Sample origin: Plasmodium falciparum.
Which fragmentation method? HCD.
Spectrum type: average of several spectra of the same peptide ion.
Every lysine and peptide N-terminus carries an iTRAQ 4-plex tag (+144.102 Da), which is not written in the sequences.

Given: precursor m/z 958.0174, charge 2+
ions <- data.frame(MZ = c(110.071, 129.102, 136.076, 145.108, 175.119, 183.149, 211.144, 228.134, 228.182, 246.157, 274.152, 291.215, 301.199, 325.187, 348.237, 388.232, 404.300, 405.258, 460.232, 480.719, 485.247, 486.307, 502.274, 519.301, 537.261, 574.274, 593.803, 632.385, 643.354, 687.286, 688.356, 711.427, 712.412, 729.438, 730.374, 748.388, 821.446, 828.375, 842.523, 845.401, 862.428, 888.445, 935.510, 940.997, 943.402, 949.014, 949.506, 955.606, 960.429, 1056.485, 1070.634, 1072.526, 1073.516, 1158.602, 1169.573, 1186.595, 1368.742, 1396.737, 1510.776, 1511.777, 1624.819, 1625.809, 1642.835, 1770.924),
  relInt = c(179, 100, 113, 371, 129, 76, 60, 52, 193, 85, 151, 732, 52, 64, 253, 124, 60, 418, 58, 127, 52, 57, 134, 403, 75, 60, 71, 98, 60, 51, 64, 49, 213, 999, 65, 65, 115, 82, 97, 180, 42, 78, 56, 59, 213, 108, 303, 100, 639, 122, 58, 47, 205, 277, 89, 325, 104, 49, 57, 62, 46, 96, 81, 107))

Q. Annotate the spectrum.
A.
y5: 729.438
y1: 291.215
b6: 960.429
y2: 405.258
y3: 519.301
tag ion: 145.108
b8: 1186.595
precursor-NH3++: 949.506
a8: 1158.602
b6-NH3: 943.402
y5-NH3: 712.412
b7: 1073.516
b5: 845.401
b1: 274.152
y3-NH3: 502.274
b6++: 480.719
y2-NH3: 388.232
b7-NH3: 1056.485
y12++: 821.446
precursor-H2O++: 949.014
a10: 1368.742
y7: 955.606
y4: 632.385
y6: 842.523
b8-NH3: 1169.573
a1: 246.157
b5-NH3: 828.375
internal LP-CO: 183.149
b7++: 537.261
b8++: 593.803
b4: 730.374
internal PLN: 325.187
b11 isotope: 1511.777
b3: 574.274
internal LP: 211.144
y8: 1070.634
b2: 460.232
b11: 1510.776
internal LN: 228.134
b10: 1396.737
b12: 1624.819

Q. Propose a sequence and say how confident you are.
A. EWNRDDLLPLNNK (prob. 0.99)

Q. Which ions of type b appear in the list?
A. b1, b2, b3, b4, b5, b6, b7, b8, b10, b11 and b12.